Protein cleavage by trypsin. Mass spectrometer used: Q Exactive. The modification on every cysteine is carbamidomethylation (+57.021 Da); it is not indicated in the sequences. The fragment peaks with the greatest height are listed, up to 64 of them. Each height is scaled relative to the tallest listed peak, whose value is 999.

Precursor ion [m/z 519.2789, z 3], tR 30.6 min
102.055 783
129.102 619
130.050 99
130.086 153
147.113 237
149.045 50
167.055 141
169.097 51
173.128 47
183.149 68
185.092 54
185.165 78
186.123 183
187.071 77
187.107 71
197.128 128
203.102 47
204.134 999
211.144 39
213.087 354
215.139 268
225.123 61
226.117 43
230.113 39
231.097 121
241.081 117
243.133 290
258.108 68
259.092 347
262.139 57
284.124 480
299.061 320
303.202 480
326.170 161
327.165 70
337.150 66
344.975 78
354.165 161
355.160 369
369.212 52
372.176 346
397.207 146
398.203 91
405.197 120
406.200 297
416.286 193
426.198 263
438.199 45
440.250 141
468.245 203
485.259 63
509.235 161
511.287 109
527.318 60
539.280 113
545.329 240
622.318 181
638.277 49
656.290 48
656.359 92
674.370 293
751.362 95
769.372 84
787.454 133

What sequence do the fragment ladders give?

The precursor, m/z 519.2789 with charge state 3+, has neutral mass 1554.815 Da.

y series | from C-terminus | start H2O + H+ (19.018):
y1 147.113: +128.095 = K
y2 204.134: +57.021 = G
y3 303.202: +99.068 = V
y4 416.286: +113.084 = L/I
y5 545.329: +129.043 = E
y6 674.370: +129.041 = E
y7 787.454: +113.084 = L/I
Remaining mass between the last y ion and MH+: 768.37 = a gap (residues unknown)

For the b series, read from the N-terminus and start from a proton (1.007):
b2 211.144: +210.137 = tentatively L/I + P, order unknown
b3 326.170: +115.026 = D
b4 397.207: +71.037 = A
b5 468.245: +71.038 = A
b6 539.280: +71.035 = A
b8 769.372: +230.092 = tentatively E + T, or M + V, order unknown

Reading, N- to C-terminus: <gap 210.137>DAAA<gap 230.092>LEELVGK (unresolved stretches are given as masses). Mass does not tell L from I, so L stands for either.

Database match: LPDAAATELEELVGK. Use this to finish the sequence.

The gap of 210.137 is LP, calculated 210.137.
The gap of 230.092 is TE, calculated 230.090.
Total: 1554.814 Da calculated, 1554.815 Da from the precursor.

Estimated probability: 99%
Peak assignments:
immonium E: 102.06
y1-H2O: 129.10
y1-NH3: 130.09
y1: 147.11
a2: 183.15
y2-H2O: 186.12
y2-NH3: 187.11
y2: 204.13
b2: 211.14
int DAA: 258.11
int PDA: 284.12
y3: 303.20
b3: 326.17
int ELE-H2O: 354.17
int PDAA: 355.16
a4: 369.21
int ELE: 372.18
b4: 397.21
y4: 416.29
int PDAAA: 426.20
a5: 440.25
b5: 468.25
int LEEL: 485.26
a6: 511.29
y5-H2O: 527.32
b6: 539.28
y5: 545.33
b7-H2O: 622.32
y6-H2O: 656.36
y6: 674.37
b8-H2O: 751.36
b8: 769.37
y7: 787.45